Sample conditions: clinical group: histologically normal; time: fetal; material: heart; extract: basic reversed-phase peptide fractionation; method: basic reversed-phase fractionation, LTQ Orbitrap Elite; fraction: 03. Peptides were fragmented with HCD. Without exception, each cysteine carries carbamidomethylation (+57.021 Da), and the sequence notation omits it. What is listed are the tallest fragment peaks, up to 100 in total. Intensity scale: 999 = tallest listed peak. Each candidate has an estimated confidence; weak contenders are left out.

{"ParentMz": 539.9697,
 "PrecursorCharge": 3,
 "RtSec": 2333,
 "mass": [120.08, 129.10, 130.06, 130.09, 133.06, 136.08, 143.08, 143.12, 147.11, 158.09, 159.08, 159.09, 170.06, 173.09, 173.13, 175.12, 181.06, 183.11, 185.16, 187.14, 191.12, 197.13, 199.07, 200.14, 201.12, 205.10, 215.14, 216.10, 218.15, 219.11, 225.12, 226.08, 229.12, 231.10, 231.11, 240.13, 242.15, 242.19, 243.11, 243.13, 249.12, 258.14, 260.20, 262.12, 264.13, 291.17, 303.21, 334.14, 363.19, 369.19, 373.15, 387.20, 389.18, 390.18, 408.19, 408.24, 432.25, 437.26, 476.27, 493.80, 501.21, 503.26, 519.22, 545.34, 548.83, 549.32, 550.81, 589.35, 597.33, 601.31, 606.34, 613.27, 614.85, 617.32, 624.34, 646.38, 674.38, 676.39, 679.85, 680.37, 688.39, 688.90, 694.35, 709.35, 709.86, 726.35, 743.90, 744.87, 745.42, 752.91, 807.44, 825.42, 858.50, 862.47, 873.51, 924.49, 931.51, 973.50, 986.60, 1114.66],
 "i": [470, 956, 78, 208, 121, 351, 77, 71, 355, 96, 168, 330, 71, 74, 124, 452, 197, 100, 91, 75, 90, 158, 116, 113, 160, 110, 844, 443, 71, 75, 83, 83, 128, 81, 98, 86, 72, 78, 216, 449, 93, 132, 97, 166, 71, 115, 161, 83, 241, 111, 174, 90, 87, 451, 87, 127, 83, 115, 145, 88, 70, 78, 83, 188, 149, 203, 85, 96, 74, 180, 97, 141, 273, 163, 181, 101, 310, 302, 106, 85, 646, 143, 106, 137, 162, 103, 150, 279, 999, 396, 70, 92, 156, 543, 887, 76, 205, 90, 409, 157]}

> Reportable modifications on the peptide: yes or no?
No, none to report.

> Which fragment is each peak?
147.11 [y1 +K], 303.21 [y2 +R], 432.25 [y3 +E], 545.34 [y4 +I], 674.38 [y5 +E], 745.42 [y6 +A], 873.51 [y7 +K], 437.26 [y7(2+)], 986.60 [y8 +I], 493.80 [y8(2+)], 1114.66 [y9 +Q], 614.85 [y10(2+) +N], 688.39 [y11(2+) +F], 752.91 [y12(2+) +E], 243.13 [b2 +LE], 129.10 [y1-18], 130.09 [y1-17], 548.83 [y9-18(2+)], 549.32 [y9-17(2+)], 606.34 [y10-17(2+)], 743.90 [y12-18(2+)], 225.12 [b2-18], 215.14 [a2], 390.18 [internal FNQ], 503.26 [internal FNQI], 519.22 [internal EFNQ], 120.08 [imm. F]

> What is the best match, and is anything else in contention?
1. LEFNQIKAEIERK - 0.99

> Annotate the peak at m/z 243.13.
Peak m/z 243.13 -> b2: the first 2 residues (LE), charge 1+.

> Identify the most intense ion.
m/z 745.42 is due to y6, that is, the last 6 residues (AEIERK), charge 1+.